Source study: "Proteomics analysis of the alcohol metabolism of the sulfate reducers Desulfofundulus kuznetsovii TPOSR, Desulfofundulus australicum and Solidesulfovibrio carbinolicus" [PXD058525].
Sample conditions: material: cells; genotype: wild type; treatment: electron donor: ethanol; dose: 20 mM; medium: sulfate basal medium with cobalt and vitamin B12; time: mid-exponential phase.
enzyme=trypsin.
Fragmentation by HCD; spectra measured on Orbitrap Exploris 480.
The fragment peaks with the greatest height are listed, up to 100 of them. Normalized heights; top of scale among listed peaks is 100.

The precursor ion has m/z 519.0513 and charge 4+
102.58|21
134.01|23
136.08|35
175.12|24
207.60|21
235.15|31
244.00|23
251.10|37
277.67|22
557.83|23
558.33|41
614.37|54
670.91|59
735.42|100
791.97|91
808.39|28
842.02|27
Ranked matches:
1) LDYVIEILLDRQIAKDR (highly likely)
Mods: none
Calculated monoisotopic mass: 2072.1630 Da
From protein: Adenylate kinase (adk, A0A4P6I2T3)
Order not shown by the fragments: L1-V4, L9-D16
Identified fragments: 136.08: imm(Y) | 175.12: y1 | 557.83: y9++ | 614.37: y10++ | 670.91: y11++ | 735.42: y12++ | 791.97: y13++